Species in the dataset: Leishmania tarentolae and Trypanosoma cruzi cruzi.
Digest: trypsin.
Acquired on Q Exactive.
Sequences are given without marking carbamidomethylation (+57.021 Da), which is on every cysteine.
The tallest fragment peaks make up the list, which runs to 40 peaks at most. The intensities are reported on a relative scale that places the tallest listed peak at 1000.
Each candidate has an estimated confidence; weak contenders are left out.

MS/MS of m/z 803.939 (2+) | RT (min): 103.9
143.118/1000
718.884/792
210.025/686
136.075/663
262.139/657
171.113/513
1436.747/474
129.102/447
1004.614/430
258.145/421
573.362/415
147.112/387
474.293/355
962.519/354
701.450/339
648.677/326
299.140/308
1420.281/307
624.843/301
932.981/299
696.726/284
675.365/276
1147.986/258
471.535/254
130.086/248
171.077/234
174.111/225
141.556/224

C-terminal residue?
Lysine, K.

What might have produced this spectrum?
AVSTEDGFVKVLVDK, probability 0.99

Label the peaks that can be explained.
* 143.118 = a2
* 718.884 = y13++
* 262.139 = y2
* 171.113 = b2
* 1436.747 = y13
* 129.102 = y1-H2O
* 1004.614 = y9
* 258.145 = b3
* 573.362 = y5
* 147.112 = y1
* 474.293 = y4
* 701.450 = y6
* 624.843 = y11++
* 675.365 = y12++
* 130.086 = y1-NH3

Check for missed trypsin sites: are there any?
Missed after K10; count 1.

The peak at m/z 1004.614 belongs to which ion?
What appears at m/z 1004.614 is y9, namely the last 9 residues (GFVKVLVDK), charge 1+.

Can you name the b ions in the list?
b2 and b3.